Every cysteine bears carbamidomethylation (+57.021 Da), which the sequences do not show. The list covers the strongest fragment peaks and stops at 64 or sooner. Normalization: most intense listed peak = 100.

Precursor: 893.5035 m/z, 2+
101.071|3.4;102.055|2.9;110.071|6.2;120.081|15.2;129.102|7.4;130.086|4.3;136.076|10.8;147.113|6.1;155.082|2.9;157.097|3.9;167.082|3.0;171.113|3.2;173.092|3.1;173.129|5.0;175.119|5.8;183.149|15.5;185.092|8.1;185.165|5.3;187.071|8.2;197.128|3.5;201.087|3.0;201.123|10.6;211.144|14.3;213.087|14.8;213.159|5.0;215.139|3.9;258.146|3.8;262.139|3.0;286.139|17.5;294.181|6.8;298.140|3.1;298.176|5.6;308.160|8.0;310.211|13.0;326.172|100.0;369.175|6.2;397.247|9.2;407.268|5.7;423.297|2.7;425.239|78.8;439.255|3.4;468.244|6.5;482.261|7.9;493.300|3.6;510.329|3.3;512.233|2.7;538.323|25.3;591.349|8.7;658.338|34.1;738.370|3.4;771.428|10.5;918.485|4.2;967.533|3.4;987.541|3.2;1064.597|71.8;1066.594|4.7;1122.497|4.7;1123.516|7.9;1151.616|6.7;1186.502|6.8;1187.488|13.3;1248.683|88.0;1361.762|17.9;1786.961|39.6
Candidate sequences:
#1 DPIVLPSPPVLPEAVDK: near certain, 99%
Calculated mass: 1784.9924 Da; Protein match: Titin isoform X1 (ttn.1, A0AC58GHJ4); Organism: Danio rerio; Residues the ladder does not order: D1-P2, P6-S7, P8-V10, P12-V15
Fragment annotation:
101.071|3.4 = ?;102.055|2.9 = imm E;110.071|6.2 = ?;120.081|15.2 = ?;129.102|7.4 = y1-H2O;130.086|4.3 = y1-NH3;136.076|10.8 = ?;147.113|6.1 = y1;155.082|2.9 = ?;157.097|3.9 = ?;167.082|3.0 = ?;171.113|3.2 = int(AV);173.092|3.1 = int(EA-CO);173.129|5.0 = ?;175.119|5.8 = ?;183.149|15.5 = int(PI-CO);185.092|8.1 = a2;185.165|5.3 = int(IV-CO);187.071|8.2 = ?;197.128|3.5 = int(PV);201.087|3.0 = int(EA);201.123|10.6 = ?;211.144|14.3 = int(PI);213.087|14.8 = b2;213.159|5.0 = int(IV);215.139|3.9 = ?;258.146|3.8 = ?;262.139|3.0 = y2;286.139|17.5 = int(AVD);294.181|6.8 = int(PPV);298.140|3.1 = int(PEA);298.176|5.6 = a3;308.160|8.0 = b3-H2O;310.211|13.0 = int(PIV);326.172|100.0 = b3;369.175|6.2 = ?;397.247|9.2 = ?;407.268|5.7 = ?;423.297|2.7 = int(PIVL);425.239|78.8 = b4;439.255|3.4 = int(VLPE);468.244|6.5 = ?;482.261|7.9 = ?;493.300|3.6 = ?;510.329|3.3 = a5;512.233|2.7 = int(PEAVD);538.323|25.3 = b5;591.349|8.7 = int(PSPPVL);658.338|34.1 = y6;738.370|3.4 = ?;771.428|10.5 = y7;918.485|4.2 = ?;967.533|3.4 = ?;987.541|3.2 = ?;1064.597|71.8 = y10;1066.594|4.7 = ?;1122.497|4.7 = ?;1123.516|7.9 = ?;1151.616|6.7 = ?;1186.502|6.8 = ?;1187.488|13.3 = ?;1248.683|88.0 = y12;1361.762|17.9 = y13;1786.961|39.6 = ?

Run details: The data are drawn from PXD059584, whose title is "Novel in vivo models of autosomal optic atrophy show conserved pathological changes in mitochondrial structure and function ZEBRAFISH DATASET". The sample under study is from Danio rerio. The sample: material: larval heads. The proteins had been digested by trypsin. The data come from Q Exactive. Multiply charged fragments may be listed at their singly charged m/z, since the data were charge-deconvoluted.